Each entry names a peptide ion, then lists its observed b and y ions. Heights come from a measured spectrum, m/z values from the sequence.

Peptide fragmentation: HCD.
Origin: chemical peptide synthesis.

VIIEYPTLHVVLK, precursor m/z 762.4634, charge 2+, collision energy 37
BEGIN PEAKS
213.160 100 <b2>,
906.577 51 <y8>,
595.393 25 <y5>,
326.244 21 <b3>,
1069.641 18 <y9>,
453.792 17 <y8²⁺>,
455.286 11 <b4>,
1198.683 11 <y10>,
147.113 11 <y1>,
458.334 11 <y4>,
359.265 10 <y3>,
260.197 9 <y2>,
708.477 9 <y6>,
1311.767 9 <y11>,
809.524 8 <y7>,
535.324 6 <y9²⁺>,
1165.662 3 <b10>,
1066.593 2 <b9>,
1264.730 1 <b11>,
405.266 1 <y7²⁺>
END PEAKS

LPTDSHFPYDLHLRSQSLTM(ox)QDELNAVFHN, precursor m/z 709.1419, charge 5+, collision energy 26
BEGIN PEAKS
701.337 100 <y6>,
703.357 67 <b18³⁺>,
910.094 54 <b23³⁺>,
417.188 50 <y3>,
587.294 48 <y5>,
516.257 48 <y4>,
814.421 35 <y7>,
211.144 35 <b2>,
270.120 32 <y2>,
651.310 32 <b6>,
943.463 25 <y8>,
665.662 19 <b17³⁺>,
643.806 18 <b11²⁺>,
786.051 18 <b20³⁺>,
737.039 16 <b19³⁺>,
1009.482 15 <b26³⁺>,
890.444 15 <b15²⁺>,
828.736 14 <y21³⁺>,
828.737 14 <b21³⁺>,
399.693 13 <b7²⁺>,
925.423 13 <y16²⁺>,
1058.490 11 <y9>,
1058.494 11 <b9>,
997.990 11 <b17²⁺>,
1105.055 10 <b19²⁺>,
954.474 9 <b16²⁺>,
790.394 9 <y20³⁺>,
1054.532 9 <b18²⁺>,
895.431 8 <b8>,
133.061 4 <y1>
END PEAKS

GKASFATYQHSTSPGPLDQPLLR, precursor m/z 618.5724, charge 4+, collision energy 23
BEGIN PEAKS
760.860 100 <b15²⁺>,
498.340 73 <y4>,
741.425 31 <y6>,
683.823 21 <b13²⁺>,
476.285 21 <y8²⁺>,
626.398 18 <y5>,
249.674 17 <y4²⁺>,
539.927 16 <b16³⁺>,
615.964 15 <b18³⁺>,
577.621 14 <b17³⁺>,
865.928 13 <b17²⁺>,
175.119 12 <y1>,
923.442 11 <b18²⁺>,
987.471 9 <b19²⁺>,
658.650 7 <b19³⁺>,
640.307 7 <b12²⁺>,
553.322 6 <y10²⁺>,
371.216 5 <y6²⁺>,
401.287 4 <y3>,
288.203 4 <y2>,
186.124 3 <b2>
END PEAKS

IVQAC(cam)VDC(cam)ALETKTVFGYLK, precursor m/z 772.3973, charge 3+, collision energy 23
BEGIN PEAKS
987.987 100 <y17²⁺>,
1052.016 98 <y18²⁺>,
952.468 49 <y16²⁺>,
213.160 32 <b2>,
822.919 30 <y14²⁺>,
341.218 26 <b3>,
872.453 22 <y15²⁺>,
1101.550 12 <y19²⁺>,
627.350 12 <y5>,
412.255 5 <b4>,
593.329 4 <y10²⁺>,
147.113 4 <y1>,
765.405 3 <y13²⁺>,
685.390 3 <y12²⁺>
END PEAKS

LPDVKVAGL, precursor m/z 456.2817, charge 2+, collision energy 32
BEGIN PEAKS
399.740 100 <y8²⁺>,
701.419 22 <y7>,
586.392 15 <y6>,
798.472 10 <y8>,
487.324 10 <y5>,
189.123 8 <y2>,
132.102 6 <y1>,
211.144 4 <b2>,
390.734 2 <b8²⁺>,
260.160 2 <y3>,
326.171 2 <b3>,
359.229 2 <y4>,
780.461 1 <b8>,
425.239 1 <b4>,
723.440 1 <b7>,
553.334 1 <b5>,
652.403 1 <b6>,
362.224 1 <b7²⁺>,
326.705 1 <b6²⁺>
END PEAKS